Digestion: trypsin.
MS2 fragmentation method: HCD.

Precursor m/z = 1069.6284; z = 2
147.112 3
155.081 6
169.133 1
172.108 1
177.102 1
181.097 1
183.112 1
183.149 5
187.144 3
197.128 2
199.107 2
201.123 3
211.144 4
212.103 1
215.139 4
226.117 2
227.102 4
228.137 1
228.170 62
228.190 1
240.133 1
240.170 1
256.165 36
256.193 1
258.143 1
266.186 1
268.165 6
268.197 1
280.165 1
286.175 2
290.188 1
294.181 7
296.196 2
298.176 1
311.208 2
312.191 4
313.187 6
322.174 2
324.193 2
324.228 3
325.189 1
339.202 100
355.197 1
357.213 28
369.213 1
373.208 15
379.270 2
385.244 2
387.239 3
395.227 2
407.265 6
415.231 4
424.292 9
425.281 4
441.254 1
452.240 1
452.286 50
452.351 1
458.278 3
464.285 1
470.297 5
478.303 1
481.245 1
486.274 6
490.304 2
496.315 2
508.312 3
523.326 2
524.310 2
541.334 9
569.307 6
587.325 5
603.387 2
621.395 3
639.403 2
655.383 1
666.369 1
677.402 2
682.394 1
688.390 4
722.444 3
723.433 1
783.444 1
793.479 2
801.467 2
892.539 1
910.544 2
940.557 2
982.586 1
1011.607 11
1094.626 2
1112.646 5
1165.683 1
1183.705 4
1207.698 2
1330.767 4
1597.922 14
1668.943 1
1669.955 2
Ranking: {"[Carbamidomethyl]-VVTIAPGLFATPLLTTLPEK": 0.75, "something unlisted": 0.25}
Neutral mass: 2137.242 Da
Explained peaks:
* 147.112 = y1
* 373.208 = y3
* 688.390 = y6
* 801.467 = y7
* 1011.607 = y9
* 1112.646 = y10
* 1183.705 = y11
* 1330.767 = y12
* 1597.922 = y15
* 1668.943 = y16
* 256.165 = b2
* 357.213 = b3
* 470.297 = b4
* 541.334 = b5
* 258.143 = y2-18
* 355.197 = y3-18
* 1094.626 = y10-18
* 1165.683 = y11-18
* 982.586 = y19-18^2+
* 339.202 = b3-18
* 452.286 = b4-18
* 523.326 = b5-18
* 677.402 = b7-18
* 228.170 = a2
* 155.081 = internal PG
* 181.097 = internal TP-18
* 183.112 = internal VT-18
* 183.149 = internal PL-28
* 187.144 = internal TI-28
* 197.128 = internal TI-18
* 199.107 = internal TP
* 201.123 = internal VT
* 211.144 = internal PL
* 215.139 = internal TI
* 226.117 = internal APG
* 227.102 = internal PE
* 268.165 = internal PGL
* 286.175 = internal TIA
* 294.181 = internal TPL-18
* 312.191 = internal TPL
* 324.228 = internal PLL
* 385.244 = internal VTIA
* 415.231 = internal PGLF
* 486.274 = internal PGLFA
* 639.403 = internal PLLTTL
* 1669.955 = y16 iso1